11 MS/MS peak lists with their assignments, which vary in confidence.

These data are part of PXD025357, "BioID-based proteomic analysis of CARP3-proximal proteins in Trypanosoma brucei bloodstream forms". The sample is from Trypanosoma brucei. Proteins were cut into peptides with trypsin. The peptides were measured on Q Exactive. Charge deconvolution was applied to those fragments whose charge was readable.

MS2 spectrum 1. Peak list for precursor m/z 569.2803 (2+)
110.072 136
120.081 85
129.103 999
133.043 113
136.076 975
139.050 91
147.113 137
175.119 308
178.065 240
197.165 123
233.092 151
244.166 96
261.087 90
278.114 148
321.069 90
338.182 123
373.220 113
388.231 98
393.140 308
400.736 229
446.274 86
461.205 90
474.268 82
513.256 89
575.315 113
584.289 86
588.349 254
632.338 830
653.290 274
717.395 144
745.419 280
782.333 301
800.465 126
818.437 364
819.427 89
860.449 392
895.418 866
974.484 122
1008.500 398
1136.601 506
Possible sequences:
1) YNDLGTTPTR (confident, 99%)
Labelled peaks:
110.072 136 ?
120.081 85 ?
129.103 999 ?
133.043 113 ?
136.076 975 Imm-Y
139.050 91 ?
147.113 137 ?
175.119 308 y1
178.065 240 ?
197.165 123 ?
233.092 151 ?
244.166 96 ?
261.087 90 b2-NH3
278.114 148 b2
321.069 90 ?
338.182 123 ?
373.220 113 y3
388.231 98 ?
393.140 308 b3
400.736 229 ?
446.274 86 ?
461.205 90 ?
474.268 82 y4
513.256 89 ?
575.315 113 y5
584.289 86 ?
588.349 254 ?
632.338 830 y6
653.290 274 ?
717.395 144 ?
745.419 280 y7
782.333 301 ?
800.465 126 ?
818.437 364 ?
819.427 89 ?
860.449 392 y8
895.418 866 ?
974.484 122 y9
1008.500 398 ?
1136.601 506 ?

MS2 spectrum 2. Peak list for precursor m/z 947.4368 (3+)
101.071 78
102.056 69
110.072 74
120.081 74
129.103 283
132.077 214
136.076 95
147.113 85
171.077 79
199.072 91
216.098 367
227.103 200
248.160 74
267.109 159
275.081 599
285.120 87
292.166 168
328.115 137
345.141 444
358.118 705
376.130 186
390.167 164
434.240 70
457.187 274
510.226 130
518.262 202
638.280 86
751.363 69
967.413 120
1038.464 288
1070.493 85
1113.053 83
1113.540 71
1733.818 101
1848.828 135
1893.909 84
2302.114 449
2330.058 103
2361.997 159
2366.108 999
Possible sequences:
1) NC[Carbamidomethyl]TVPEYKPGSVEGLDDDLLQSM[Oxidation]EK (probable, 90%)
Labelled peaks:
101.071 78 Imm-Q
102.056 69 Imm-E
110.072 74 ?
120.081 74 ?
129.103 283 y1-H2O
132.077 214 ?
136.076 95 Imm-Y
147.113 85 y1
171.077 79 ?
199.072 91 ?
216.098 367 QS internal
227.103 200 PE internal
248.160 74 ?
267.109 159 ?
275.081 599 b2
285.120 87 ?
292.166 168 YK internal
328.115 137 ?
345.141 444 ?
358.118 705 b3-H2O
376.130 186 b3
390.167 164 PEY internal
434.240 70 ?
457.187 274 b4-H2O
510.226 130 y4
518.262 202 PEYK internal
638.280 86 y5
751.363 69 y6
967.413 120 ?
1038.464 288 ?
1070.493 85 y19++
1113.053 83 ?
1113.540 71 ?
1733.818 101 y16-H2O
1848.828 135 y17
1893.909 84 ?
2302.114 449 y21-CH4SO
2330.058 103 ?
2361.997 159 ?
2366.108 999 y21

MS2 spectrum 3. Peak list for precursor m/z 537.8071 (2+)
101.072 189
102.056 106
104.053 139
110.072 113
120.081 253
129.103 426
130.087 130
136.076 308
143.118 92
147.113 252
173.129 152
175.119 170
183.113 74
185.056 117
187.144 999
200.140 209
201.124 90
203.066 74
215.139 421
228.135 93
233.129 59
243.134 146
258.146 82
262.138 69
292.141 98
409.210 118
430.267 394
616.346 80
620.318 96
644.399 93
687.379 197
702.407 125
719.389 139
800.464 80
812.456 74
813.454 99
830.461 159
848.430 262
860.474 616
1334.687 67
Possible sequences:
1) TISETLPSVK (probable, 90%)
Labelled peaks:
101.072 189 ?
102.056 106 Imm-E
104.053 139 ?
110.072 113 ?
120.081 253 ?
129.103 426 y1-H2O
130.087 130 y1-NH3
136.076 308 ?
143.118 92 ?
147.113 252 y1
173.129 152 ?
175.119 170 ?
183.113 74 ?
185.056 117 ?
187.144 999 a2
200.140 209 ?
201.124 90 ?
203.066 74 ?
215.139 421 b2
228.135 93 ?
233.129 59 ?
243.134 146 ?
258.146 82 ?
262.138 69 ?
292.141 98 ?
409.210 118 ?
430.267 394 y4
616.346 80 ?
620.318 96 ?
644.399 93 y6
687.379 197 ?
702.407 125 ?
719.389 139 ?
800.464 80 ?
812.456 74 ?
813.454 99 ?
830.461 159 ?
848.430 262 ?
860.474 616 y8
1334.687 67 ?

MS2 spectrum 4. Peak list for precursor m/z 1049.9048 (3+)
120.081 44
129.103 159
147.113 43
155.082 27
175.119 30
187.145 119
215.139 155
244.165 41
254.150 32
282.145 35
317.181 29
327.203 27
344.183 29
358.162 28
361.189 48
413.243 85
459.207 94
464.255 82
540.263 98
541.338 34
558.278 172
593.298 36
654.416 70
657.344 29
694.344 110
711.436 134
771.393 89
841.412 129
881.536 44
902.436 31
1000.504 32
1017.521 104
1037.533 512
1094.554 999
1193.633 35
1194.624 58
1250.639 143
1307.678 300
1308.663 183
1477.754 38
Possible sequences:
1) TLEDVVNFVKPTTLLGLGGVGPVFTESMVK (confident, 99%)
Labelled peaks:
120.081 44 Imm-F
129.103 159 y1-H2O
147.113 43 y1
155.082 27 GP internal
175.119 30 ?
187.145 119 a2
215.139 155 b2
244.165 41 ?
254.150 32 VGP internal
282.145 35 ?
317.181 29 ?
327.203 27 KPT internal
344.183 29 b3
358.162 28 LED internal
361.189 48 VNF internal
413.243 85 ?
459.207 94 b4
464.255 82 y4
540.263 98 b5-H2O
541.338 34 ?
558.278 172 b5
593.298 36 y5
654.416 70 ?
657.344 29 b6
694.344 110 y6
711.436 134 ?
771.393 89 b7
841.412 129 y7
881.536 44 ?
902.436 31 ?
1000.504 32 b9-NH3
1017.521 104 b9
1037.533 512 y9
1094.554 999 y10
1193.633 35 y11
1194.624 58 ?
1250.639 143 y12
1307.678 300 y13
1308.663 183 ?
1477.754 38 y15

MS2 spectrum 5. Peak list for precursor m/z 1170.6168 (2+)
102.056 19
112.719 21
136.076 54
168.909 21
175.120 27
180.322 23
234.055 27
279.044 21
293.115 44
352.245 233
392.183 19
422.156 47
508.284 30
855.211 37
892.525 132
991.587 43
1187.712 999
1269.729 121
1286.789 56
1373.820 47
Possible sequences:
1) AVYEEFNNSVPVVGLLTAYVR (probable, 90%)
Labelled peaks:
102.056 19 Imm-E
112.719 21 ?
136.076 54 Imm-Y
168.909 21 ?
175.120 27 y1
180.322 23 ?
234.055 27 ?
279.044 21 ?
293.115 44 YE internal
352.245 233 ?
392.183 19 VYE internal
422.156 47 YEE internal
508.284 30 y4
855.211 37 ?
892.525 132 y8
991.587 43 y9
1187.712 999 y11
1269.729 121 ?
1286.789 56 y12
1373.820 47 y13

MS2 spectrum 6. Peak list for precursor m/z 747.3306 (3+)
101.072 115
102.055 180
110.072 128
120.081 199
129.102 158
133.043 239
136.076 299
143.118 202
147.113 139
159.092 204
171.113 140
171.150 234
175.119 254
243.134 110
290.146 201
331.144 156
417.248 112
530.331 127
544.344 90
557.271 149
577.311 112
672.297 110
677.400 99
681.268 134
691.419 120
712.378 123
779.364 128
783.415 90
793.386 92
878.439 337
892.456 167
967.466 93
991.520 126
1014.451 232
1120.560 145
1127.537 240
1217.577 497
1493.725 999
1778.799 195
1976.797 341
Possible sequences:
1) VAC[Carbamidomethyl]MSC[Carbamidomethyl]SFGIINDIDHGSEK (probable, 90%)
Labelled peaks:
101.072 115 ?
102.055 180 Imm-E
110.072 128 Imm-H
120.081 199 Imm-F
129.102 158 y1-H2O
133.043 239 Imm-C(cam)
136.076 299 ?
143.118 202 a2
147.113 139 y1
159.092 204 ?
171.113 140 b2
171.150 234 ?
175.119 254 ?
243.134 110 ?
290.146 201 ?
331.144 156 b3
417.248 112 ?
530.331 127 ?
544.344 90 ?
557.271 149 y5
577.311 112 ?
672.297 110 y6
677.400 99 ?
681.268 134 ?
691.419 120 ?
712.378 123 ?
779.364 128 ?
783.415 90 ?
793.386 92 ?
878.439 337 ?
892.456 167 ?
967.466 93 ?
991.520 126 ?
1014.451 232 y9
1120.560 145 ?
1127.537 240 y10
1217.577 497 ?
1493.725 999 ?
1778.799 195 y16
1976.797 341 ?

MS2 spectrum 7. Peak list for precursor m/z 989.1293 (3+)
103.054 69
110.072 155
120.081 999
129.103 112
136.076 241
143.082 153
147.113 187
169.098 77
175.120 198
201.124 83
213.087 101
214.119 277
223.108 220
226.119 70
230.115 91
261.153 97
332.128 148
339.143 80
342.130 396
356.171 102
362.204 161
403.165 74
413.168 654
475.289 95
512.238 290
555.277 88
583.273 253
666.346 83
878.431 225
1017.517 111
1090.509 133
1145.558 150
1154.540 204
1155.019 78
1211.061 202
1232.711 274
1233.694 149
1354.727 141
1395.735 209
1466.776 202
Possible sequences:
1) AAAMEAIEEYTSM[Oxidation]TLEERDSISNFIK (possible, 60%)
Labelled peaks:
103.054 69 ?
110.072 155 ?
120.081 999 Imm-F
129.103 112 y1-H2O
136.076 241 Imm-Y
143.082 153 b2
147.113 187 y1
169.098 77 ?
175.120 198 ?
201.124 83 ?
213.087 101 ?
214.119 277 b3
223.108 220 ?
226.119 70 ?
230.115 91 ?
261.153 97 ?
332.128 148 AME internal
339.143 80 ?
342.130 396 ?
356.171 102 ?
362.204 161 ?
403.165 74 AAME internal
413.168 654 ?
475.289 95 ?
512.238 290 ?
555.277 88 ?
583.273 253 ?
666.346 83 ?
878.431 225 ?
1017.517 111 ?
1090.509 133 ?
1145.558 150 ?
1154.540 204 y19++
1155.019 78 ?
1211.061 202 ?
1232.711 274 ?
1233.694 149 ?
1354.727 141 ?
1395.735 209 ?
1466.776 202 ?

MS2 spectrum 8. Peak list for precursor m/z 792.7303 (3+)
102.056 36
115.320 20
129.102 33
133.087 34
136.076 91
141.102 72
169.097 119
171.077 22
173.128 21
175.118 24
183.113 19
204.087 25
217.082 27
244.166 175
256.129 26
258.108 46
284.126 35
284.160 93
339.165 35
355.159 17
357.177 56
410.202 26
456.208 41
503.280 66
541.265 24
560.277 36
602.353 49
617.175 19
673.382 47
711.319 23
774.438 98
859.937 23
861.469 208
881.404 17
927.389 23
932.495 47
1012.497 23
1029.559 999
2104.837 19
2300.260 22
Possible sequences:
1) LSTPGEATSSVSETPASTAVSTAPK (probable, 90%)
Labelled peaks:
102.056 36 Imm-E
115.320 20 ?
129.102 33 y1-H2O
133.087 34 ?
136.076 91 ?
141.102 72 PA-CO internal
169.097 119 PA internal
171.077 22 ?
173.128 21 a2
175.118 24 ?
183.113 19 b2-H2O
204.087 25 ?
217.082 27 SE internal
244.166 175 y2
256.129 26 TPG internal
258.108 46 GEA internal
284.126 35 PGE internal
284.160 93 b3-H2O
339.165 35 ?
355.159 17 PGEA internal
357.177 56 TPAS internal
410.202 26 ?
456.208 41 PGEAT internal
503.280 66 y5
541.265 24 ?
560.277 36 ?
602.353 49 y6
617.175 19 ?
673.382 47 ?
711.319 23 ?
774.438 98 y8
859.937 23 ?
861.469 208 y9
881.404 17 ?
927.389 23 ?
932.495 47 ?
1012.497 23 b11-H2O
1029.559 999 y11
2104.837 19 ?
2300.260 22 ?

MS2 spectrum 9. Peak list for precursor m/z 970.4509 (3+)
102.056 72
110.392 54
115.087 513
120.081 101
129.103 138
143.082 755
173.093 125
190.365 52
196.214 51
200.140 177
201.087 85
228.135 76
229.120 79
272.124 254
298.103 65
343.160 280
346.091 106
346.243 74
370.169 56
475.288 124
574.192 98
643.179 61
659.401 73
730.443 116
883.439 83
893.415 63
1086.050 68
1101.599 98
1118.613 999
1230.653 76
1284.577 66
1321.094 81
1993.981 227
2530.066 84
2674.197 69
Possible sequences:
1) AAEADDDDIDLFGETTEEELAALEAKK (probable, 90%)
Labelled peaks:
102.056 72 Imm-E
110.392 54 ?
115.087 513 a2
120.081 101 Imm-F
129.103 138 y1-H2O
143.082 755 b2
173.093 125 AE-CO internal
190.365 52 ?
196.214 51 ?
200.140 177 AK internal
201.087 85 AE internal
228.135 76 ?
229.120 79 ?
272.124 254 b3
298.103 65 ?
343.160 280 b4
346.091 106 ?
346.243 74 y3
370.169 56 ?
475.288 124 y4
574.192 98 ?
643.179 61 ?
659.401 73 y6
730.443 116 y7
883.439 83 y16++
893.415 63 ?
1086.050 68 ?
1101.599 98 y10
1118.613 999 ?
1230.653 76 y11
1284.577 66 ?
1321.094 81 ?
1993.981 227 y18
2530.066 84 ?
2674.197 69 ?

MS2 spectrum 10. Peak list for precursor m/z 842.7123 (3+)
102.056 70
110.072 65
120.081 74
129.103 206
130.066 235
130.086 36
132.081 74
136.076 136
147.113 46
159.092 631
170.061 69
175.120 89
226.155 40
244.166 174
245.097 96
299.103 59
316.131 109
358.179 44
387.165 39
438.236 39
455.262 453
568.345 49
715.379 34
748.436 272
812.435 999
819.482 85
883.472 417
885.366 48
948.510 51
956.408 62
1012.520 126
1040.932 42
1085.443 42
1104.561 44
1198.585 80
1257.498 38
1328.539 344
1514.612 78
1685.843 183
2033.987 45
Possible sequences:
1) KPEDWNDAEDGAWEAPM[Oxidation]IPNPK (confident, 99%)
Labelled peaks:
102.056 70 Imm-E
110.072 65 ?
120.081 74 ?
129.103 206 y1-H2O
130.066 235 ?
130.086 36 y1-NH3
132.081 74 ?
136.076 136 ?
147.113 46 y1
159.092 631 Imm-W
170.061 69 ?
175.120 89 ?
226.155 40 b2
244.166 174 y2
245.097 96 PM[Oxidation] internal
299.103 59 ?
316.131 109 WE internal
358.179 44 PM[Oxidation]I internal
387.165 39 AWE internal
438.236 39 y4-NH3
455.262 453 y4
568.345 49 y5
715.379 34 y6
748.436 272 y7-CH4SO
812.435 999 y7
819.482 85 ?
883.472 417 y8
885.366 48 b7
948.510 51 y9-CH4SO
956.408 62 b8
1012.520 126 y9
1040.932 42 ?
1085.443 42 b9
1104.561 44 ?
1198.585 80 y10
1257.498 38 b11
1328.539 344 b12
1514.612 78 b13
1685.843 183 ?
2033.987 45 ?

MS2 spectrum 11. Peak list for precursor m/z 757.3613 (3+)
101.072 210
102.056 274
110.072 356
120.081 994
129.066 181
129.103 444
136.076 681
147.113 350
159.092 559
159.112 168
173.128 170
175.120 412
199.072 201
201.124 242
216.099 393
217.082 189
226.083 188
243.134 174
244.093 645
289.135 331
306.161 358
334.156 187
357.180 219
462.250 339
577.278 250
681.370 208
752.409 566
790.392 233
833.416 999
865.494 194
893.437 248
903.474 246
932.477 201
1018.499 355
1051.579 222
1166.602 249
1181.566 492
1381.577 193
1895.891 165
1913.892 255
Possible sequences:
1) NEIEQEDFVDWLATNYRK (probable, 90%)
Labelled peaks:
101.072 210 Imm-Q
102.056 274 Imm-E
110.072 356 ?
120.081 994 Imm-F
129.066 181 ?
129.103 444 y1-H2O
136.076 681 Imm-Y
147.113 350 y1
159.092 559 Imm-W
159.112 168 ?
173.128 170 ?
175.120 412 ?
199.072 201 ?
201.124 242 ?
216.099 393 a2
217.082 189 ?
226.083 188 b2-H2O
243.134 174 EI internal
244.093 645 b2
289.135 331 ?
306.161 358 ?
334.156 187 ?
357.180 219 b3
462.250 339 ?
577.278 250 ?
681.370 208 y5
752.409 566 y6
790.392 233 ?
833.416 999 ?
865.494 194 y7
893.437 248 ?
903.474 246 ?
932.477 201 ?
1018.499 355 ?
1051.579 222 y8
1166.602 249 y9
1181.566 492 ?
1381.577 193 ?
1895.891 165 y15-H2O
1913.892 255 y15